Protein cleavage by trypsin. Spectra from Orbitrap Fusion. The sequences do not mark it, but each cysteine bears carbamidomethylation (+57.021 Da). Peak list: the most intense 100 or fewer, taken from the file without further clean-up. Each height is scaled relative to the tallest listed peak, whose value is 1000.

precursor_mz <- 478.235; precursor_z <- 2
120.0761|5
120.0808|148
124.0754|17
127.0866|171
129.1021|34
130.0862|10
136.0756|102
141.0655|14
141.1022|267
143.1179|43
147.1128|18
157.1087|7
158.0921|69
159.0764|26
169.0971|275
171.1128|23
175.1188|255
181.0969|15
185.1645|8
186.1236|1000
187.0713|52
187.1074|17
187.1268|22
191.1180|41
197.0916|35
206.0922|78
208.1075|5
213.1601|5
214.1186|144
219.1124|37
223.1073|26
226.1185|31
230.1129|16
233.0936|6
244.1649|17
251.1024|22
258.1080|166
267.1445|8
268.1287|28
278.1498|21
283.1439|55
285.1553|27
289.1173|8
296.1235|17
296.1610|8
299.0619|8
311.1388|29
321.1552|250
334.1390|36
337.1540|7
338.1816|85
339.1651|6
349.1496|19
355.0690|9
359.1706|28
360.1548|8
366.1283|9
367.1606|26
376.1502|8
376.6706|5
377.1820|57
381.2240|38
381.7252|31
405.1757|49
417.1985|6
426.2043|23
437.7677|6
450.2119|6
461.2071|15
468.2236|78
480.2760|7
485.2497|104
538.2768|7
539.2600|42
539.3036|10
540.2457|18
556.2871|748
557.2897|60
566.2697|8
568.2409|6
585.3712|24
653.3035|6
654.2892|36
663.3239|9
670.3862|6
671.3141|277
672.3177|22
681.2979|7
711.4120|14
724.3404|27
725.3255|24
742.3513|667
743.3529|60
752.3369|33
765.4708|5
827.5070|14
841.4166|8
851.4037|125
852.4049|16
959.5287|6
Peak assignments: 120.0808 imm. F; 136.0756 imm. Y; 143.1179 int VA-CO; 157.1087 y1-H2O; 158.0921 y1-NH3; 159.0764 int AD-CO; 171.1128 int VA; 175.1188 y1; 186.1236 a2; 187.0713 int AD; 187.1268 a2 M+1; 191.1180 int AF-CO; 197.0916 b2-NH3; 214.1186 b2; 219.1124 int AF; 258.1080 int ADA; 267.1445 b3-H2O; 268.1287 b3-NH3; 283.1439 int FY-CO; 285.1553 b3; 311.1388 int FY; 321.1552 y2-NH3; 334.1390 int DAF; 338.1816 y2; 405.1757 int ADAF; 468.2236 y3-NH3; 485.2497 y3; 538.2768 y4-H2O; 539.2600 y4-NH3; 556.2871 y4; 557.2897 y4 M+1; 653.3035 y5-H2O; 654.2892 y5-NH3; 671.3141 y5; 672.3177 y5 M+1; 724.3404 y6-H2O; 725.3255 y6-NH3; 742.3513 y6; 743.3529 y6 M+1; 841.4166 y7
Proposed sequence: NVADAFYR
P(correct): 99%
Other candidates: none
Modifications: none
Formula: C43H62N12O13
Share of listed intensity explained: 74%
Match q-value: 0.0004
Stretches of unproven order: none